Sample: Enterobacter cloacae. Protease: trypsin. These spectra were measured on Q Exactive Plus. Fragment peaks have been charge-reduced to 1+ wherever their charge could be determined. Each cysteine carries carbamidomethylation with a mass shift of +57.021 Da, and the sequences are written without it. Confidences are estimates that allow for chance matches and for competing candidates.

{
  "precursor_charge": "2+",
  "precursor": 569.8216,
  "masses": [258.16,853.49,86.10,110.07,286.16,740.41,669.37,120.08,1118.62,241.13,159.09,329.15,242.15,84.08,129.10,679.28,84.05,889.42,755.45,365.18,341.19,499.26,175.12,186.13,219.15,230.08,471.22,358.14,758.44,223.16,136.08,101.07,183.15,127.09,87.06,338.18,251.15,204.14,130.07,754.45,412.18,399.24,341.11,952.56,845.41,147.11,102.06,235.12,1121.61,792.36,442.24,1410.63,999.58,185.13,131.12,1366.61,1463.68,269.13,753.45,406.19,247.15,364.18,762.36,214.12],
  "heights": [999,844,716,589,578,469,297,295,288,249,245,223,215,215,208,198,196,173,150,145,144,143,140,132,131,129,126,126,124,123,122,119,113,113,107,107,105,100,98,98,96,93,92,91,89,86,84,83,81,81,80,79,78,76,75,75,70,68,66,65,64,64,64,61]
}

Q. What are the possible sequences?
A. WVIAVAGTHGK [firm]

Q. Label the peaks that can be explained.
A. a2 (258.16), y9 (853.49), imm(L/I) (86.10), imm(H) (110.07), b2 (286.16), y8 (740.41), y7 (669.37), imm(W) (159.09), internal-AVA (242.15), imm(K-NH3) (84.08), y1-H2O (129.10), y3 (341.19), y5 (499.26), y2 (204.14), b3 (399.24), y10 (952.56), y1 (147.11), internal-IA (185.13)

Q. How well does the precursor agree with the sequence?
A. The calculated m/z comes out at 569.8220, for an error of -0.7 ppm.